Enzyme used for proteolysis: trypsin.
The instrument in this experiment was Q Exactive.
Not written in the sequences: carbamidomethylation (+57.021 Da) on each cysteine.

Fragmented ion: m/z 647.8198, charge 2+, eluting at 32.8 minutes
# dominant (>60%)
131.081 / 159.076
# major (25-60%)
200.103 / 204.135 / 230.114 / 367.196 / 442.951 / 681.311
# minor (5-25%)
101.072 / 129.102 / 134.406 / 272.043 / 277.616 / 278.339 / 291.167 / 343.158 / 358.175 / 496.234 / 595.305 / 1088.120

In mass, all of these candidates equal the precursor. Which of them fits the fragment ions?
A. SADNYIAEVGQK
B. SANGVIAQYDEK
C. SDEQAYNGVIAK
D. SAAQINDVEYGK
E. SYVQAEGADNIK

Result: D, SAAQINDVEYGK. Matches (b and y ions) = 1 for A, 1 for B, 0 for C, 7 for D and 0 for E.

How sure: 99%
Annotated peaks: b2 = 159.076 | a2 = 131.081 | int. AQ = 200.103 | y3 = 367.196 | b3 = 230.114 | y2 = 204.135 | y5 = 595.305 | y4 = 496.234 | int. IND = 343.158 | b4 = 358.175 | y1-H2O = 129.102 | Q immonium = 101.072